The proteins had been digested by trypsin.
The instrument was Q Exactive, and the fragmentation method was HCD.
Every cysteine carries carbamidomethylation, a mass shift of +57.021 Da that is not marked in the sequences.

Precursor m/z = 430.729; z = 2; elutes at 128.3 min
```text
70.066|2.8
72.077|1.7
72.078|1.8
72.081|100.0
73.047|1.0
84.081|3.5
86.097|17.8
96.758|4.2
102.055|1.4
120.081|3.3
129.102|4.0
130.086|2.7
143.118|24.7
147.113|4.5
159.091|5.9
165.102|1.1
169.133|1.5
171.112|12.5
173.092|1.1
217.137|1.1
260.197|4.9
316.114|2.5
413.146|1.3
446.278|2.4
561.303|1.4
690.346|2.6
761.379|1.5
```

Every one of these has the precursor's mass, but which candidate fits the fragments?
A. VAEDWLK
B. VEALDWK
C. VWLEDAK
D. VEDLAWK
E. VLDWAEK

Answer: A

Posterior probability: 0.99
Fragment ions:
72.081 → imm(V)
84.081 → imm(K-NH3)
86.097 → imm(L/I)
102.055 → imm(E)
129.102 → y1-H2O
130.086 → y1-NH3
143.118 → a2
147.113 → y1
159.091 → imm(W)
171.112 → b2
260.197 → y2
316.114 → internal AED
446.278 → y3
561.303 → y4
690.346 → y5
761.379 → y6